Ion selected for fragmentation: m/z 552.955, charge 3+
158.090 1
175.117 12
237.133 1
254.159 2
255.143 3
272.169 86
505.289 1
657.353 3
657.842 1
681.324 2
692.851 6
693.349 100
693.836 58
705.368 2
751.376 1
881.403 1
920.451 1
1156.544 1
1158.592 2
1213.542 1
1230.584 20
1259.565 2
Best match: [TMTpro]-AEAEAGSPRPDPR (highly likely)
Modified residues: a TMTpro tag on the N-terminus
Elemental formula: C63[13C]7H114N20[15N]2O24
Theoretical neutral mass: 1655.8552 Da
Share of listed intensity explained: 68%
Backbone bonds with an ion: 5 of 12
From protein: Epiplakin (EPPK1, P58107)
Neutral mass: 1655.843 Da
Residues the ladder does not order: A1-E2, A3-E4, A5-S7, P8-D11
Ions assigned: 175.117 (y1+), 272.169 (y2+), 505.289 (b2+), 705.368 (b4+), 920.451 (b7+), 693.349 (b11++), 158.090 (y1-NH3+), 254.159 (y2-H2O+), 255.143 (y2-NH3+)

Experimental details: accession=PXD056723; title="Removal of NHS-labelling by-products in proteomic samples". The study's record names Homo sapiens and Bos taurus. Conditions of this sample: strain: Expi293; material: cell line tryptic peptides; treatment: Tris quench. Digestion protease: trypsin. Spectra were recorded on Orbitrap Ascend using HCD fragmentation.